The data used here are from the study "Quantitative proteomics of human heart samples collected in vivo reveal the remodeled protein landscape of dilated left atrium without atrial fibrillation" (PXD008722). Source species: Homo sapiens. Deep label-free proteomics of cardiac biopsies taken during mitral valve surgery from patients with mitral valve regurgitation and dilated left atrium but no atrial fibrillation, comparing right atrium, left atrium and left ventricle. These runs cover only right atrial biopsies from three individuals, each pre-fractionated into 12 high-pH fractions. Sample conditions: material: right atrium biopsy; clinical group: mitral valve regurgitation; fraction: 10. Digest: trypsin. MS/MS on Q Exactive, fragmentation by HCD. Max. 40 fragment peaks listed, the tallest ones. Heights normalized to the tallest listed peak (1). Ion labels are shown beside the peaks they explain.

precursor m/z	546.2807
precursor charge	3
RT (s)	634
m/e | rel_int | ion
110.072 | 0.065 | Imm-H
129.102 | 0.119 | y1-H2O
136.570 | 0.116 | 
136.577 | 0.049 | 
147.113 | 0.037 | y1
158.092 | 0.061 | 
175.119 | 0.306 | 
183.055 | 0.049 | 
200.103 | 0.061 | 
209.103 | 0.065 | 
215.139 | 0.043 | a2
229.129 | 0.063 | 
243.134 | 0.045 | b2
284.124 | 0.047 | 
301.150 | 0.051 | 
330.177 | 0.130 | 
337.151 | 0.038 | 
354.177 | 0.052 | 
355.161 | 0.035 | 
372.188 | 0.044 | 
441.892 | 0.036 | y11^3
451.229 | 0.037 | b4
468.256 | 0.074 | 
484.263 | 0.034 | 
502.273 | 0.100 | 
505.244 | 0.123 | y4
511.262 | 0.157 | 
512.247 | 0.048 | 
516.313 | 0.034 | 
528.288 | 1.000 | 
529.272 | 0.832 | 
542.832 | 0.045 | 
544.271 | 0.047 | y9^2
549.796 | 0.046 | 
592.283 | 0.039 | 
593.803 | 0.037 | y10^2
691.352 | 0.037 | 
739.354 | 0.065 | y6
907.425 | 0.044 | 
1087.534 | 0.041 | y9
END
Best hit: IEAHVYGKPHPTC[Carbamidomethyl]K (very likely)
Chemical formula: C73H113N21O20S
Backbone bonds with an ion: 7 of 13
Protein match: Titin (TTN, Q8WZ42)
Residues: 19845-19858
Organism: Homo sapiens
Observed mass: 1635.820 Da
Order not shown by the fragments: I1-E2, Y6-K8, P9-H10, P11-C13